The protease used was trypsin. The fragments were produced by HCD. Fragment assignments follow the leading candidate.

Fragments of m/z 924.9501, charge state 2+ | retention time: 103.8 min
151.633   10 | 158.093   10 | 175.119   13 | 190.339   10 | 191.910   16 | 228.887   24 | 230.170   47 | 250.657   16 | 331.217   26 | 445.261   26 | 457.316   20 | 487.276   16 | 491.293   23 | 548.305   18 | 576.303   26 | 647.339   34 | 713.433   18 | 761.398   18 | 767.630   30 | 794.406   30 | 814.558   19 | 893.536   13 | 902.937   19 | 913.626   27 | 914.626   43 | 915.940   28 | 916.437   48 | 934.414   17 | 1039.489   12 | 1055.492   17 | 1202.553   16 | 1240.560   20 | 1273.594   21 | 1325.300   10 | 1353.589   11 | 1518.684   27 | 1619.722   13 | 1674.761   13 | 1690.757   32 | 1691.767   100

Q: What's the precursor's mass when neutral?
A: 1847.886 Da [(m/z − 1.00728) × 2].

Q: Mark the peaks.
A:
- 916.437: prec-NH3²⁺
- 230.170: tag ion
- 647.339: b4
- 794.406: b5
- 915.940: prec-H2O²⁺
- 1518.684: y13
- 331.217: b1
- 445.261: b2
- 576.303: b3
- 1273.594: y11
- 1240.560: b9
- 548.305: a3
- 1055.492: y9
- 1202.553: y10
- 1674.761: b13
- 175.119: y1
- 1039.489: b7
- 158.093: y1-NH3

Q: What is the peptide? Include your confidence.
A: (+229.16)-TNMAFMNSNITYGR
Confidence in the match: confident, 99%

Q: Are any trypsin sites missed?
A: There are none.